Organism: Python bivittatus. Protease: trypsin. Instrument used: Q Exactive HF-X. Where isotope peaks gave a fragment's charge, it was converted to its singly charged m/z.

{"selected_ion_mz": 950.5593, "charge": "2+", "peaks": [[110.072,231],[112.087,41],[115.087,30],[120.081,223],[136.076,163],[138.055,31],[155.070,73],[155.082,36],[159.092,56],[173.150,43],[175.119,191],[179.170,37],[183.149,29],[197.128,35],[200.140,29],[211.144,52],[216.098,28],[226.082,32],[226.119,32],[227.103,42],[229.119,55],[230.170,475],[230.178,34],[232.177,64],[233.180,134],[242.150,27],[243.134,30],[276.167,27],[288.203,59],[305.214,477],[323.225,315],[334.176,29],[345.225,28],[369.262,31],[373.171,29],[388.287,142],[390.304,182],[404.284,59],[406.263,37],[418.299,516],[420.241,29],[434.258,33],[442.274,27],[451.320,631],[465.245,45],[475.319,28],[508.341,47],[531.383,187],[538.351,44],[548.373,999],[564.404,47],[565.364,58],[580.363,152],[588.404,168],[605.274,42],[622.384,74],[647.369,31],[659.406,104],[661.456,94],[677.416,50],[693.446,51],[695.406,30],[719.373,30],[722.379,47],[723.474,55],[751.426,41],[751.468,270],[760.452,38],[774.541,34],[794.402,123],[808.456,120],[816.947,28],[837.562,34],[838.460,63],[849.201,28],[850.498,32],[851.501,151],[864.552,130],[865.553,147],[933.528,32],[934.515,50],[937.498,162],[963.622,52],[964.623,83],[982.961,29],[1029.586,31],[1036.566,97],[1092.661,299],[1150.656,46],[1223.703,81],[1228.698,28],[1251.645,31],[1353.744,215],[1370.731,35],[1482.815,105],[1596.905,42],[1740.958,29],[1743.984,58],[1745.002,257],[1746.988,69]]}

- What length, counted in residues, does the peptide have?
  11 residues long.

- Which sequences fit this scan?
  {"[+304.2071]-ILGYIVEMQ[+0.9840]PK[+304.2071]": "99%"}

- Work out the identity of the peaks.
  {"451.320": "y1", "548.373": "y2", "677.416": "y3", "808.456": "y4", "937.498": "y5", "1036.566": "y6", "1482.815": "y10", "418.299": "b1", "531.383": "b2", "588.404": "b3", "751.468": "b4", "864.552": "b5", "963.622": "b6", "1092.661": "b7", "1223.703": "b8", "659.406": "y3-H2O", "390.304": "a1", "723.474": "a4", "227.103": "Q[+0.9840]P internal", "229.119": "VE internal", "334.176": "LGY internal", "136.076": "imm. Y", "305.214": "whole tag"}